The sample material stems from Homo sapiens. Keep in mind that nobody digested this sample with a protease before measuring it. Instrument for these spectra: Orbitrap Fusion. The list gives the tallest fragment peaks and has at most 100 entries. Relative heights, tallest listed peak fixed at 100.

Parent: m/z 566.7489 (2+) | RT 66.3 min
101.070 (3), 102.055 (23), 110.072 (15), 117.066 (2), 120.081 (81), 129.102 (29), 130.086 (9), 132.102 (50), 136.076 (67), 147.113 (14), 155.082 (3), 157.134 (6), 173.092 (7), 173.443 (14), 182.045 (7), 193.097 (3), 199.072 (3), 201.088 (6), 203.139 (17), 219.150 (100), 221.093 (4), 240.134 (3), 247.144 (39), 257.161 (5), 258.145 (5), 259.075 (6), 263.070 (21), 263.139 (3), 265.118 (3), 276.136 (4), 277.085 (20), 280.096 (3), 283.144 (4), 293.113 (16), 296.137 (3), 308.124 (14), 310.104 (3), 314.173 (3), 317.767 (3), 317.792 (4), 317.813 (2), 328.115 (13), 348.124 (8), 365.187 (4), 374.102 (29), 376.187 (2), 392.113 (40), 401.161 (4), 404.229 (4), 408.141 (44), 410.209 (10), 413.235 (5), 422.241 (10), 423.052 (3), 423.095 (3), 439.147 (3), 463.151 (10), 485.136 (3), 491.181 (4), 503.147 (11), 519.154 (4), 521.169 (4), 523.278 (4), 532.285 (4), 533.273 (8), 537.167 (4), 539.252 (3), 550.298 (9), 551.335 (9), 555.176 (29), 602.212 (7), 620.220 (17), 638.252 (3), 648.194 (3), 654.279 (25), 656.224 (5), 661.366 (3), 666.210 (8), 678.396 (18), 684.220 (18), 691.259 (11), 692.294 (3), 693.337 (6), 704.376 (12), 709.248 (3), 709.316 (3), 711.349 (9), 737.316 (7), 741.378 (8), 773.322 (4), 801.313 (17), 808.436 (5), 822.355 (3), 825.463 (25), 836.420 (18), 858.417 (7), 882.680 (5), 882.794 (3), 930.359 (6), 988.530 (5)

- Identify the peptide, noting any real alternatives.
  FVYEDM(ox)EAL
Probability: 0.99

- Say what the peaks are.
  132.102 = y1 +L, 203.139 = y2 +A, 247.144 = b2 +FV, 410.209 = b3 +Y, 539.252 = b4 +E, 654.279 = b5 +D, 801.313 = b6 +M(ox), 930.359 = b7 +E, 314.173 = y3-H2O, 822.355 = y7-CH4SO, 737.316 = b6-CH4SO, 219.150 = a2, 773.322 = a6, 348.124 = int. M(ox)EA, 374.102 = int. EDM(ox)-H2O, 392.113 = int. EDM(ox), 408.141 = int. YED, 463.151 = int. DM(ox)EA, 555.176 = int. YEDM(ox), 102.055 = E immonium, 120.081 = F immonium, 136.076 = Y immonium

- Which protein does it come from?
  Interferon-related developmental regulator 2 (IFRD2, Q12894), residues 298 to 306.

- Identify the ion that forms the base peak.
  The peak at m/z 219.150 is a2: the first 2 residues (FV), charge 1+, minus CO.